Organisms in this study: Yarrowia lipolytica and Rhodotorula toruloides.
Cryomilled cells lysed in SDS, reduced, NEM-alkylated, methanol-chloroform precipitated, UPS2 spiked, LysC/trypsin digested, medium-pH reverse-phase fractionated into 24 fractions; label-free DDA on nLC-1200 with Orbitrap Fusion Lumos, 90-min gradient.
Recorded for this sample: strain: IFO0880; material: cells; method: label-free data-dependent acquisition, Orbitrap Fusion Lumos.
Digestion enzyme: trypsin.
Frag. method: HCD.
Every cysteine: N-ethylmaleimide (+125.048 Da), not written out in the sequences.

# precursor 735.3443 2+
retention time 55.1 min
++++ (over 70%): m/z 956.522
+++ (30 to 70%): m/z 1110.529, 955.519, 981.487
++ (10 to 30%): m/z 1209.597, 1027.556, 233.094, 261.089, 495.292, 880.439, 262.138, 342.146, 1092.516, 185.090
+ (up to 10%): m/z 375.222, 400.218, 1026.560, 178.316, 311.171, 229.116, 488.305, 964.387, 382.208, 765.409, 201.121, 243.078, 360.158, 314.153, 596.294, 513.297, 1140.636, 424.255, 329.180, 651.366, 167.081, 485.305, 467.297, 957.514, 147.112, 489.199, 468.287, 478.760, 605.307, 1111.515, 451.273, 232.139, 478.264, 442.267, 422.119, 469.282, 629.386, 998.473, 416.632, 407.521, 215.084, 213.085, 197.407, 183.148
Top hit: EMVETDNYLLDK, 99%
Mods: none
Formula: C63H100N14O24S
Explained intensity: 46%
Cleavages seen: 10 of 11
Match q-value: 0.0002
Observed mass: 1468.674 Da
Annotated peaks: 147.112 = y1; 201.121 = internal VE-CO; 229.116 = internal VE; 233.094 = a2; 243.078 = b2-H2O; 261.089 = b2; 262.138 = y2; 342.146 = b3-H2O; 360.158 = b3; 375.222 = y3; 488.305 = y4; 489.199 = b4; 596.294 = y10-H2O^2+; 605.307 = y10^2+; 651.366 = y5; 765.409 = y6; 880.439 = y7; 981.487 = y8; 1092.516 = y9-H2O; 1110.529 = y9; 1209.597 = y10
Further peaks fit a co-eluting peptide: LGGTLAPETSPVIGR, 2+, precursor 734.41. Ions: 232.139 = y2; 329.180 = b4; 442.267 = b5; 513.297 = b6; 955.519 = y9; 1026.560 = y10